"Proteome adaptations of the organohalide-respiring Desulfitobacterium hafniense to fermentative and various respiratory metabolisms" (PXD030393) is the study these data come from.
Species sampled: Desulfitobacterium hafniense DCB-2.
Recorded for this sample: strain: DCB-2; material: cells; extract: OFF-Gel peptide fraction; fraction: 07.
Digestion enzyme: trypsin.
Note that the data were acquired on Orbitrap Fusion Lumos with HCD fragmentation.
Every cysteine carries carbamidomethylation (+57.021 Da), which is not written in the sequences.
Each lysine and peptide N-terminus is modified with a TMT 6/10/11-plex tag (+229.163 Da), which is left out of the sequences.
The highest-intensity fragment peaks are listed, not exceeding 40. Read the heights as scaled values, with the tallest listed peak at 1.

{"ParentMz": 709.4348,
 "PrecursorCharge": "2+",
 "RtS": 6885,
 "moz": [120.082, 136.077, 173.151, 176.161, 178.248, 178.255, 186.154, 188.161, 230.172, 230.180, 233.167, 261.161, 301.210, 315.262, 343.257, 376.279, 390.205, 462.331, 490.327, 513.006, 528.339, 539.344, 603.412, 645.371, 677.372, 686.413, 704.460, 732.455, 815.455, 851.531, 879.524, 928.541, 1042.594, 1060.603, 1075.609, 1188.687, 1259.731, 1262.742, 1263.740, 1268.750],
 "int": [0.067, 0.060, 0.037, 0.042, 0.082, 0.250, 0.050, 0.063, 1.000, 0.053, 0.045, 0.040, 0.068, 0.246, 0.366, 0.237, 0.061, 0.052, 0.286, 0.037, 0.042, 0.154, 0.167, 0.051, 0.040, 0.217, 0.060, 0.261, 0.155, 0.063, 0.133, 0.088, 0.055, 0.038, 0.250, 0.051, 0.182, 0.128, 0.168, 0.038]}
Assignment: IFLEFYK
Assignment confidence: 99%
Lower-ranked matches: none
Modified residues: only the fixed ones
Calculated mass: 1416.8423 Da
Intensity explained: 74%
Bonds covered: 6 of 6
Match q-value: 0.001
Protein: Leucine--tRNA ligase (leuS, B8FUR3)
Protein positions: 139-145
Peptide ends: one end was not made by the enzyme
Order not shown by the fragments: none
Peak identities: 230.17 = whole tag, 343.26 = b1+, 490.33 = b2+, 732.46 = b4+, 1075.61 = y6+, 315.26 = a1+, 376.28 = y1+, 686.41 = y3+, 603.41 = b3+, 815.46 = y4+, 539.34 = y2+, 879.52 = b5+, 928.54 = y5+, 120.08 = immonium F, 851.53 = a5+, 390.21 = internal-FLE, 136.08 = immonium Y, 704.46 = a4+, 1042.59 = b6+, 462.33 = a2+, 233.17 = internal-FL-CO, 261.16 = internal-FL